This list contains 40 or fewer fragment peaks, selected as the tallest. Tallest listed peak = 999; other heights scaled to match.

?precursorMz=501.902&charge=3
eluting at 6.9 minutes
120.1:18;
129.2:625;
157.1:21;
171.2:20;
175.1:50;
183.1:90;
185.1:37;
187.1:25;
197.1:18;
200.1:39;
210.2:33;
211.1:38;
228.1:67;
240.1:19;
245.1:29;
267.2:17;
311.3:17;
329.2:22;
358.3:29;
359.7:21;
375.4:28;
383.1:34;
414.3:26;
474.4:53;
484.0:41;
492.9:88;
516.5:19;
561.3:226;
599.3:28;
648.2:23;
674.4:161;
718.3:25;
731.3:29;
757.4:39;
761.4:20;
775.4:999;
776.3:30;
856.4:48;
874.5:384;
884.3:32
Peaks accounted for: [(175.1, "y1 +R"), (599.3, "y4 +YNF"), (492.9, "y7 2+ +EQK"), (157.1, "y1-H2O"), (120.1, "imm. F")]
Peptide call: QEDFEQKYNFR
How sure: 45%
Next best: n/a
Measured neutral mass: 1502.684 Da

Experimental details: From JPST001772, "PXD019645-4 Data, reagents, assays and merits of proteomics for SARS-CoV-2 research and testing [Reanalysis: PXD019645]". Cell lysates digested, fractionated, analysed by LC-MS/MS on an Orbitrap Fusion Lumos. The digesting enzyme was trypsin. The mass spectrometer was Orbitrap Fusion Lumos. Low-resolution MS/MS; allow 0.5 m/z on fragment masses.